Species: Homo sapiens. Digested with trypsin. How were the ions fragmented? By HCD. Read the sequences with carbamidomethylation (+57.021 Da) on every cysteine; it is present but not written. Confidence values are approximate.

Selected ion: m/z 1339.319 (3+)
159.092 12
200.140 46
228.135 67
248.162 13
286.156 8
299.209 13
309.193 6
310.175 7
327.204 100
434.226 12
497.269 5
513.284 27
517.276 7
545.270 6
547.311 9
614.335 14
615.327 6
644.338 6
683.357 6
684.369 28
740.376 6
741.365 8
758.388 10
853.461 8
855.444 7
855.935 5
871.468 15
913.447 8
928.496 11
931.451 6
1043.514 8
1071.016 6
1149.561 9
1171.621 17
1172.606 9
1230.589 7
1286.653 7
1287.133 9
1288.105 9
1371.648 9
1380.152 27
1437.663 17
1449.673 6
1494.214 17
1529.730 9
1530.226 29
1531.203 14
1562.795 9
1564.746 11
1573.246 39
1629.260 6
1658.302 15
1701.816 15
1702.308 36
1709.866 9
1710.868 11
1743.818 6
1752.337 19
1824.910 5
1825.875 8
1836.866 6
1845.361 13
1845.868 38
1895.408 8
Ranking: {"NLVWTSGISALDGEFQSASEVDFYIDKDMIHIADTK": "99%"}
Elemental formula: C179H271N43O60S
Monoisotopic mass: 4014.9197 Da
Matched intensity: 88%
Backbone bonds with an ion: 24 of 35
Species: Homo sapiens
Residues whose order the peaks leave open: N1-L2, G13-E14, F15-Q16, S17-V21, Y24-I25, M29-I30, A33-D34, T35-K36
Fragment annotation: 159.092: immonium W; 200.140: a2; 228.135: b2; 248.162: y2; 286.156: internal VW; 299.209: a3; 309.193: b3-H2O; 310.175: b3-NH3; 327.204: b3; 434.226: y4; 513.284: b4; 547.311: y5; 614.335: b5; 683.357: b6-H2O; 684.369: y6; 740.376: b7-H2O; 741.365: b7-NH3; 758.388: b7; 853.461: b8-H2O; 855.444: y14(2+); 871.468: b8; 928.496: y8; 1043.514: y9; 1149.561: y20(2+); 1171.621: y10; 1230.589: y33(3+); 1286.653: y11; 1287.133: y22(2+); 1371.648: y24-NH3(2+); 1380.152: y24(2+); 1437.663: y25(2+); 1494.214: y26(2+); 1529.730: y27(2+); 1530.226: y27(2+) iso1; 1562.795: y13; 1564.746: y28-NH3(2+); 1573.246: y28(2+); 1658.302: y30(2+); 1701.816: y31(2+); 1702.308: y31(2+) iso1; 1709.866: y14; 1710.868: y14 iso1; 1743.818: y32-NH3(2+); 1752.337: y32(2+); 1824.910: y15; 1836.866: y33-NH3(2+); 1845.361: y33(2+); 1845.868: y33(2+) iso1